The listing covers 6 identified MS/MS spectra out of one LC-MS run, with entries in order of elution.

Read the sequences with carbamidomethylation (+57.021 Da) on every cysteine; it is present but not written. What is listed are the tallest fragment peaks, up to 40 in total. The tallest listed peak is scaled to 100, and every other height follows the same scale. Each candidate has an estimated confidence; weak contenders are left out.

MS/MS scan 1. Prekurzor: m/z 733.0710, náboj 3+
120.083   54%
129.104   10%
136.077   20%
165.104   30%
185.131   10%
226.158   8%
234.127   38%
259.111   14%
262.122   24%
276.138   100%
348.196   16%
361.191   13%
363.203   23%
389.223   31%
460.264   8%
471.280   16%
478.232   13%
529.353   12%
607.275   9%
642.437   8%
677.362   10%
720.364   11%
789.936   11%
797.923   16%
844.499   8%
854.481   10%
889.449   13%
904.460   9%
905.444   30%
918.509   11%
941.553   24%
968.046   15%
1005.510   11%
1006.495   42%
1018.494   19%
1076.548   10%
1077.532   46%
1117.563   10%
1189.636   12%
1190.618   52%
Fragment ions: 120.083 (imm. F); 234.127 (a2); 262.122 (b2); 941.553 (y9); 471.280 (y9++); 968.046 (y18++); 361.191 (b3); 529.353 (y5); 720.364 (b13++); 789.936 (y15++); 918.509 (y17++); 677.362 (y13++); 844.499 (y8); 642.437 (y6)
Best hit: NFVEKPKPEDAPSDLAIIGR as its M+1 isotope
Reliability: fairly high
Close rivals: none
Intensity explained: 31%
Protein match: UTP--glucose-1-phosphate uridylyltransferase (galU, A0AAW9JYN3)

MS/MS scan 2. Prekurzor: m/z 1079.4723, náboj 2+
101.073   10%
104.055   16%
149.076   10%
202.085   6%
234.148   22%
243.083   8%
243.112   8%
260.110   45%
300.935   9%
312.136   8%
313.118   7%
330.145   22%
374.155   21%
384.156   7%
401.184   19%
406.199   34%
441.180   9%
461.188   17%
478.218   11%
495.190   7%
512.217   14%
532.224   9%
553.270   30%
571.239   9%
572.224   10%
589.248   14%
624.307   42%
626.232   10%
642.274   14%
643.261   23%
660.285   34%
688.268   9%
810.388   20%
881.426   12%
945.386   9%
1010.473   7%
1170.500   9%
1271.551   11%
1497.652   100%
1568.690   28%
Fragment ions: 1497.652 (y13); 260.110 (b2); 624.307 (y6); 660.285 (b6); 406.199 (y4); 553.270 (y5); 1568.690 (y14); 643.261 (b6-NH3); 234.148 (y2); 330.145 (int. QNS); 374.155 (b3); 810.388 (y7); 401.184 (int. NSQA); 461.188 (b4); 104.055 (imm. M); 589.248 (b5); 642.274 (b6-H2O); 881.426 (y8); 1271.551 (y11); 572.224 (b5-NH3); 101.073 (imm. Q); 571.239 (b5-H2O); 1170.500 (y10); 688.268 (int. PETCEA); 243.083 (b2-NH3); 243.112 (int. QN); 312.136 (int. QNS-H2O); 1010.473 (y9); 202.085 (int. NS)
Best hit: MQNSQAPETCEAWAFGDSK as its M+1 isotope
Reliability: high
Close rivals: none
Intensity explained: 86%
Protein match: ASCH domain-containing protein (RAK27_02920, A0AAW9K1E6)

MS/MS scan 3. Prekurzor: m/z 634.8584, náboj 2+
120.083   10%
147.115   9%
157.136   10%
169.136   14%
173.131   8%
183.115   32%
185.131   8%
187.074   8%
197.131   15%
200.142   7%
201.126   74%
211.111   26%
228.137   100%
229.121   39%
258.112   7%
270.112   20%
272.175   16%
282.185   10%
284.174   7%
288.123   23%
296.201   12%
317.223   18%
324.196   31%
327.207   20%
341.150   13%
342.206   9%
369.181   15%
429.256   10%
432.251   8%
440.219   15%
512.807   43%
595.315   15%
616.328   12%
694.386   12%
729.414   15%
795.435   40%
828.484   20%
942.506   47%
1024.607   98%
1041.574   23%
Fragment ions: 228.137 (b2); 942.506 (y8); 795.435 (y7); 211.111 (b2-NH3); 1041.574 (y9); 327.207 (b3); 317.223 (y3); 595.315 (y5); 694.386 (y6); 120.083 (imm. F); 147.115 (y1); 432.251 (y4); 200.142 (a2)
Best hit: LNVFTVYDGIK
Reliability: high
Close rivals: none
Precursor error: +16.5 ppm
Intensity explained: 36%

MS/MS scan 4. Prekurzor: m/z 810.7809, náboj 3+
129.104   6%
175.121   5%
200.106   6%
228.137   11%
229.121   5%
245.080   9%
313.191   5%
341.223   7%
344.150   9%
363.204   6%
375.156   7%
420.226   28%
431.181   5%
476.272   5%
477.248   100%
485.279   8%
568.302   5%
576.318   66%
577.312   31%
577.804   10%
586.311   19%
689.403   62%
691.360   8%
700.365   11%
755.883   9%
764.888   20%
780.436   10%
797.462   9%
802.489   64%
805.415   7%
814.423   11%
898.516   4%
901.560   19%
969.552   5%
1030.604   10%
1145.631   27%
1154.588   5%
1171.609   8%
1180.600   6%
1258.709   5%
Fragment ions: 477.248 (y5); 576.318 (y6); 802.489 (y8); 689.403 (y7); 420.226 (y4); 1145.631 (y11); 764.888 (b15++); 901.560 (y9); 586.311 (b12++); 814.423 (b16++); 700.365 (b14++); 1030.604 (y10); 780.436 (b8-NH3); 755.883 (b15-H2O++); 797.462 (b8); 344.150 (int. DID); 245.080 (int. DE); 485.279 (b10++); 1171.609 (b12); 691.360 (b14-H2O++); 805.415 (b16-H2O++); 375.156 (int. TASD); 200.106 (b2); 363.204 (y3); 969.552 (b10); 1154.588 (b12-NH3); 175.121 (y1); 431.181 (int. SDID); 229.121 (int. DI); 476.272 (b10-H2O++); 1258.709 (y12); 313.191 (b3); 898.516 (b9)
Best hit: QALKDAGLTASDIDEVILVGGSTR as its M+1 isotope
Reliability: high
Close rivals: none
Intensity explained: 88%
Protein match: Chaperone protein DnaK (dnaK, A0AAW9JWT8)

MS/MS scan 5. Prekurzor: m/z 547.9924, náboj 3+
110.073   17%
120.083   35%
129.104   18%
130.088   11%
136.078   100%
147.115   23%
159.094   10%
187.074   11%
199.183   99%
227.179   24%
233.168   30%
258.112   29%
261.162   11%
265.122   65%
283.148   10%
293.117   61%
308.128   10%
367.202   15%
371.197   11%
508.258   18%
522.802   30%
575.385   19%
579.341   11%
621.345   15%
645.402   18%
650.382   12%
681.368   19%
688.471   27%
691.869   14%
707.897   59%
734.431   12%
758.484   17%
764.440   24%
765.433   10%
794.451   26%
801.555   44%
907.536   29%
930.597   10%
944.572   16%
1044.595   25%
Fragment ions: 136.078 (imm. Y); 199.183 (a2); 707.897 (y13++); 522.802 (y9++); 907.536 (y8); 258.112 (int. DAA); 794.451 (y7); 1044.595 (y9); 227.179 (b2); 764.440 (y14++); 147.115 (y1); 681.368 (y6); 129.104 (y1-H2O); 110.073 (imm. H); 367.202 (y3); 734.431 (b7); 650.382 (y12++); 187.074 (int. DA); 371.197 (int. IDAA); 579.341 (y10++); 130.088 (y1-NH3)
Best hit: IIDAALHLISQVGYK as its M+1 isotope
Reliability: high
Close rivals: none
Intensity explained: 58%
Protein match: TetR/AcrR family transcriptional regulator (RAK27_06385, A0AAW9JNT0)

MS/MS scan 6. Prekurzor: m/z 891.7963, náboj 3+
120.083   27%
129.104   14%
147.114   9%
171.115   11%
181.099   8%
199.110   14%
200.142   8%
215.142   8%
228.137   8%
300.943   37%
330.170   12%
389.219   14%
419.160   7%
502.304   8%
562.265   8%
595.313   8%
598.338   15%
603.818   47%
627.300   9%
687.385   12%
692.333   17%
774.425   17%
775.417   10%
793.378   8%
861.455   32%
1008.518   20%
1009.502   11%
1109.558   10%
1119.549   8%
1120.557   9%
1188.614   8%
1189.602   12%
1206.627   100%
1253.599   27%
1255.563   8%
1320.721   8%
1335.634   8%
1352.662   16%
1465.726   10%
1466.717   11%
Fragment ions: 1206.627 (y11); 603.818 (y11++); 861.455 (y8); 120.083 (imm. F); 1253.599 (b11); 1008.518 (y9); 774.425 (y7); 692.333 (b6); 1352.662 (b12); 389.219 (y3); 199.110 (int. PT); 129.104 (y1-H2O); 1189.602 (y11-NH3); 330.170 (int. TLD); 687.385 (y6); 171.115 (int. PT-CO); 1465.726 (b13); 1109.558 (y10); 1120.557 (b10-H2O); 627.300 (b11++); 147.114 (y1); 1188.614 (y11-H2O); 1335.634 (b12-NH3); 215.142 (int. TL); 200.142 (int. LN-CO); 181.099 (int. PT-H2O); 793.378 (b7); 228.137 (int. LN); 502.304 (y4); 595.313 (y11-NH3++)
Best hit: DKSDFVTMTLDVLPTFSSGQLNQK as its M+2 isotope
Reliability: high
Close rivals: none
Intensity explained: 81%
Protein match: NAD(P)/FAD-dependent oxidoreductase (RAK27_01100, A0AAW9JRN5)

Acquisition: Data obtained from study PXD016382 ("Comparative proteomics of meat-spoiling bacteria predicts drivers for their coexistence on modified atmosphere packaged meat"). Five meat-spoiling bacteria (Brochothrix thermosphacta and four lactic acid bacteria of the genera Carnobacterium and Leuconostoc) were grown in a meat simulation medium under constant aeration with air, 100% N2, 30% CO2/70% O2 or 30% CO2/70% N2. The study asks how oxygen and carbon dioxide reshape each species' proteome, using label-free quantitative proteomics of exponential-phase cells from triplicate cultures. The peptides come from proteins digested with trypsin. Acquired on Q Exactive HF-X with HCD.